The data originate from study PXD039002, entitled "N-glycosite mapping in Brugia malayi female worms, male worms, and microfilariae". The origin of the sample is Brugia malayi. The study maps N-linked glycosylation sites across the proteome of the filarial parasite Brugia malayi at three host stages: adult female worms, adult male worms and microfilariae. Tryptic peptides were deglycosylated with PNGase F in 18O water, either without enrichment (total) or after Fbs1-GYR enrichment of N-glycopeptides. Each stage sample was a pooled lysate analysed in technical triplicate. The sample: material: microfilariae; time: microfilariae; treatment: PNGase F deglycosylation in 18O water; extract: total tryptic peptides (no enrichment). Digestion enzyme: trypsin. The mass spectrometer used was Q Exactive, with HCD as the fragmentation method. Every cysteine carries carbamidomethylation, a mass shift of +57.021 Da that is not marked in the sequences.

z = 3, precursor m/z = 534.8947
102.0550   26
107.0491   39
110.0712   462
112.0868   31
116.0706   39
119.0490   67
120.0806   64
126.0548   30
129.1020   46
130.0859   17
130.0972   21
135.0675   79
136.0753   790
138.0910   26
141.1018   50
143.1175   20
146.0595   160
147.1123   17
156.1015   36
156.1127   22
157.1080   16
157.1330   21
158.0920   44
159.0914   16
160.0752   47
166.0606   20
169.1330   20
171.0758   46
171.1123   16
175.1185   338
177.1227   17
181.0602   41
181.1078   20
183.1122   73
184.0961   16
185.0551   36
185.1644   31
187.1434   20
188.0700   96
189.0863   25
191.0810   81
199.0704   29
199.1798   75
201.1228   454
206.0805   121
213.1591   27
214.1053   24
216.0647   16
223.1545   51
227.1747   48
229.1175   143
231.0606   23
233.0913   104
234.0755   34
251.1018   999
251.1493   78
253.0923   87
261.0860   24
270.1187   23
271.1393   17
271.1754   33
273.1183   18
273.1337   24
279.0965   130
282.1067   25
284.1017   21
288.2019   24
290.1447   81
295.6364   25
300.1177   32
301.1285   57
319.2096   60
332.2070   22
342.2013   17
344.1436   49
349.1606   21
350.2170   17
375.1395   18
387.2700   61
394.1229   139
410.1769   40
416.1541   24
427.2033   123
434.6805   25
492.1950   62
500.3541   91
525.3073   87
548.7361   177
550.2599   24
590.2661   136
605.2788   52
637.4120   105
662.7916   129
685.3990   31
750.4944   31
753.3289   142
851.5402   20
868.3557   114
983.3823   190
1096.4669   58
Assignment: DYDLLDDYYHDR (secure)
Modifications: none | Chemical formula: C71H95N17O26 | Calculated monoisotopic mass: 1601.6634 Da | Precursor mass error: -0.7 ppm | Share of listed intensity explained: 67% | Observed mass: 1601.662 Da | Residues the ladder does not order: D1-Y2
Ions assigned: 175.12 is y1 +R | 290.14 is y2 +D | 427.20 is y3 +H | 214.11 is y3^2 | 590.27 is y4 +Y | 295.64 is y4^2 | 753.33 is y5 +Y | 868.36 is y6 +D | 434.68 is y6^2 | 983.38 is y7 +D | 492.20 is y7^2 | 1096.47 is y8 +L | 548.74 is y8^2 | 605.28 is y9^2 +L | 662.79 is y10^2 +D | 279.10 is b2 +DY | 394.12 is b3 +D | 157.11 is y1-18 | 158.09 is y1-17 | 273.12 is y2-17 | 410.18 is y3-17 | 261.09 is b2-18 | 251.10 is a2 | 199.18 is int(LL-28) | 201.12 is int(DL-28) | 227.17 is int(LL) | 229.12 is int(DL) | 231.06 is int(DD) | 253.09 is int(HD) | 273.13 is int(YH-28) | 301.13 is int(YH) | 342.20 is int(DLL) | 344.14 is int(LDD) | 416.15 is int(YHD) | 110.07 is imm. H | 112.09 is imm. R-17 | 136.08 is imm. Y